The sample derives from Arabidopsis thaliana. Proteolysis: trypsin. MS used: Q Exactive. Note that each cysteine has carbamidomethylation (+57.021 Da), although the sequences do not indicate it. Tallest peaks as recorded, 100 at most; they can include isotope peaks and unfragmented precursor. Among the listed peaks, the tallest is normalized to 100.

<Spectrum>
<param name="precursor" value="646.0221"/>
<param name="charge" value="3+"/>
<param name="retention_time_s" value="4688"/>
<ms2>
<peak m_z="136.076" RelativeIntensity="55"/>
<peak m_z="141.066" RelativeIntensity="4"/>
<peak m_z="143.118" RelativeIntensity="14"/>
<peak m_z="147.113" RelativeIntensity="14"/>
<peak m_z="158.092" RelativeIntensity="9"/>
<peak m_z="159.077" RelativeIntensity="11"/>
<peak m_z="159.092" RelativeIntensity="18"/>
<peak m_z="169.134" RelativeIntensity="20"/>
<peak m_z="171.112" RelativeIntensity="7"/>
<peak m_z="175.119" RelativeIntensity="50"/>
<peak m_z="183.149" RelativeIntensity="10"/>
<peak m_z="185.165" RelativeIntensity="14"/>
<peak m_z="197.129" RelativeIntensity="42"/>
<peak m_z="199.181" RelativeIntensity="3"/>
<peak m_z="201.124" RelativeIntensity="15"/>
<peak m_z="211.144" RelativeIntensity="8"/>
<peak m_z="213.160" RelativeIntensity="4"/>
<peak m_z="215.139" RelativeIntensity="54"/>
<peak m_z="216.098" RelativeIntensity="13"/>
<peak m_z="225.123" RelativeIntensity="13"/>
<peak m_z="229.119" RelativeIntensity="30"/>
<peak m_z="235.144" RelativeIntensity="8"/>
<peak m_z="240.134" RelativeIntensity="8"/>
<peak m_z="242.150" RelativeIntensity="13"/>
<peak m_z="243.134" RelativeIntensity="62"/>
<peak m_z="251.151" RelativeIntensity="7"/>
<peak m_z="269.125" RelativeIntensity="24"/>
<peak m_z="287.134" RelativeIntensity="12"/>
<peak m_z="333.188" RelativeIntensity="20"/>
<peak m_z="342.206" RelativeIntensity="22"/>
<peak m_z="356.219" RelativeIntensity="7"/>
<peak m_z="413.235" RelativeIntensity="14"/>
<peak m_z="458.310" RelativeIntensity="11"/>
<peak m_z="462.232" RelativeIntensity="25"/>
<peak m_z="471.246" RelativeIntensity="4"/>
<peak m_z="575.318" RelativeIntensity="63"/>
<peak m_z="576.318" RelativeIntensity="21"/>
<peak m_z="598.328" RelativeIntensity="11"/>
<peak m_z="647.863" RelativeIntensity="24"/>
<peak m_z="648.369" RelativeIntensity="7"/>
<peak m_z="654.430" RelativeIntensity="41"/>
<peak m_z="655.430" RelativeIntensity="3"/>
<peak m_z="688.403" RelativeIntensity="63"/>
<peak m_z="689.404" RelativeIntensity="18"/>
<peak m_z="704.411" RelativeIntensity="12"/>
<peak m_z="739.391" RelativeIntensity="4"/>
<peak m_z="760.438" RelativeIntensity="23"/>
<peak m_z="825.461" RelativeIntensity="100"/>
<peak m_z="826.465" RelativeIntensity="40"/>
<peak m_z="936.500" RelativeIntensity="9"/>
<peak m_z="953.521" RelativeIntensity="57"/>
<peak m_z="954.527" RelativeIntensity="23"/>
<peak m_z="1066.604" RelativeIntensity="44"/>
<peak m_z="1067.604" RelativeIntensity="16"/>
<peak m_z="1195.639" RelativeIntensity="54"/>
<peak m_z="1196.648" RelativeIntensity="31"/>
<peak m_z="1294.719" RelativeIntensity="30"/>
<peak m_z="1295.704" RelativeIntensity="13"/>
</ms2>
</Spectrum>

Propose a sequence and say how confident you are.
ASQLEIVELQHLLEASR, confident, 99%

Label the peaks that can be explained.
b2-18 141.066 | y1-17 158.092 | b2 159.077 | y1 175.119 | internal IV-28 185.165 | internal VE-28 201.124 | internal IV 213.160 | internal LE-28 215.139 | internal SQ 216.098 | internal LE-18 225.123 | internal VE 229.119 | internal QL 242.150 | internal LE 243.134 | internal HL 251.151 | b3-18 269.125 | b3 287.134 | y3 333.188 | internal EIV 342.206 | internal LEI 356.219 | y7^2 413.235 | y4 462.232 | internal EIVE 471.246 | y5 575.318 | y5+i 576.318 | y10^2 598.328 | y11^2 647.863 | y11^2+i 648.369 | y6 688.403 | y6+i 689.404 | y12^2 704.411 | y7 825.461 | y7+i 826.465 | y8-17 936.500 | y8 953.521 | y8+i 954.527 | y9 1066.604 | y9+i 1067.604 | y10 1195.639 | y10+i 1196.648 | y11 1294.719